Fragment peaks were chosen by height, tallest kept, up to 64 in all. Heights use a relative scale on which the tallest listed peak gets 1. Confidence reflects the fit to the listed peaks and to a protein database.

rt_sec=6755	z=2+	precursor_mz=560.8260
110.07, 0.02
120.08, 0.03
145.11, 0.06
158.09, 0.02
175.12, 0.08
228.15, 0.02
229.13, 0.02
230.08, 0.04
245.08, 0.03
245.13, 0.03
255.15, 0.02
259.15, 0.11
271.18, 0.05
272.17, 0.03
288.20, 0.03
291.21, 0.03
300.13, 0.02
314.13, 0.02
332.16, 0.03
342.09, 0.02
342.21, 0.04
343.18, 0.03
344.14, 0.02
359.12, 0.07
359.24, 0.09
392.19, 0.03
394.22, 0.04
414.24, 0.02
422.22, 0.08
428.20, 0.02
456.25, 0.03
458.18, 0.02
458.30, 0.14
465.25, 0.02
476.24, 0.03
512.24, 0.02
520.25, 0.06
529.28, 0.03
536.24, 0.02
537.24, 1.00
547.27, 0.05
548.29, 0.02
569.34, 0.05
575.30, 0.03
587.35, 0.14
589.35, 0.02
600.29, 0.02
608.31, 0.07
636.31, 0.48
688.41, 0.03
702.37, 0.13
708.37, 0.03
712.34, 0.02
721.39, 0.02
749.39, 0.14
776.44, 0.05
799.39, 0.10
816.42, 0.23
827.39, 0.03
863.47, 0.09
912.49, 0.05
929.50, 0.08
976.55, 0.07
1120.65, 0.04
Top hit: (itraq4)-ISPFFIPR - 90%
Mass error: -16.8 ppm; Matched intensity: 9%; Bonds covered: 5 of 7; Measured neutral mass: 1119.637 Da; Order not fixed by the main ion series: P3-F4, F5-I6
Peak identities:
863.47: y7
175.12: y1
145.11: tag ion
776.44: y6
272.17: y2
120.08: immonium F
158.09: y1-NH3
589.35: b4
255.15: y2-NH3

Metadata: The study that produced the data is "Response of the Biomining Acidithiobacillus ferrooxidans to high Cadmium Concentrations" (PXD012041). The sample under study is from Acidithiobacillus ferrooxidans ATCC 53993. The sample: strain: ATCC 53993; material: cells; itraq mix: control (114), adapted to 100 mM CdSO4 (115), 60 min shock in 75 mM CdSO4 (116). Proteolytic enzyme: trypsin. The measurements were made on TripleTOF 5600.